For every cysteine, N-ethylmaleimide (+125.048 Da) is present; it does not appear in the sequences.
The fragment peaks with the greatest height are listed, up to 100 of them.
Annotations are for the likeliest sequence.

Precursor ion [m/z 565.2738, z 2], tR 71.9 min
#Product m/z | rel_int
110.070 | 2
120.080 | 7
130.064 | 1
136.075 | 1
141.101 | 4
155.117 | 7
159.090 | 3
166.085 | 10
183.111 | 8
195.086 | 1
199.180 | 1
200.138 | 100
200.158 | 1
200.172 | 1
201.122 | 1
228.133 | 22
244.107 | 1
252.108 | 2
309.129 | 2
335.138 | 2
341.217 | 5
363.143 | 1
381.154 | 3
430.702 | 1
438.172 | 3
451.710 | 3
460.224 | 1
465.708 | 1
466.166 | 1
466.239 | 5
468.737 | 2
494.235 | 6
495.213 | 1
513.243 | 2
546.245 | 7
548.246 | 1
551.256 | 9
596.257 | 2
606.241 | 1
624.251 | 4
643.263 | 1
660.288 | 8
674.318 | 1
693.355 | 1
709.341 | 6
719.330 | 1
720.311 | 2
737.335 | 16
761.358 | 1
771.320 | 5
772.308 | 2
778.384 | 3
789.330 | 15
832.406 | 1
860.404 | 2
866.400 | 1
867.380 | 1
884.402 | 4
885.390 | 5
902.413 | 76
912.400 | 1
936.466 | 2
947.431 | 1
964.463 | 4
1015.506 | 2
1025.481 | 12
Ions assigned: y1 +F at 166.085; y4 +HGW at 546.245; y5 +N at 660.288; y6 +E at 789.330; y7 +L at 902.413; y7++ at 451.710; y8 +I at 1015.506; b2 +NI at 228.133; b3 +L at 341.217; b7 at 778.384; b8 +W at 964.463; y5-NH3 at 643.263; y6-H2O at 771.320; y6-NH3 at 772.308; y7-H2O at 884.402; y7-NH3 at 885.390; b7-NH3 at 761.358; b8-NH3 at 947.431; a2 at 200.138; a8 at 936.466; HG internal at 195.086; GW internal at 244.107; NH internal at 252.108; NHG internal at 309.129; ENH-H2O internal at 363.143; ENH internal at 381.154; ENHG internal at 438.172; LENH internal at 494.235; immonium H at 110.070; immonium F at 120.080; immonium W at 159.090
Best hit: NILENHGWF - firm
Chemical formula: C53H72N14O14
Calculated monoisotopic mass: 1128.5352 Da
Precursor error: -1.9 ppm
Matched intensity: 74%
Backbone bonds with an ion: 7 of 8
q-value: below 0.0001
Neutral mass: 1128.533 Da

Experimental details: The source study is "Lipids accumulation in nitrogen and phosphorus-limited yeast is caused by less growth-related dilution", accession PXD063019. The study's record names Yarrowia lipolytica and Rhodotorula toruloides. Experimental condition: strain: IFO0880; material: cells; method: label-free data-dependent acquisition, Orbitrap Fusion Lumos. Peptides were generated by digestion with trypsin. Fragmentation technique: HCD.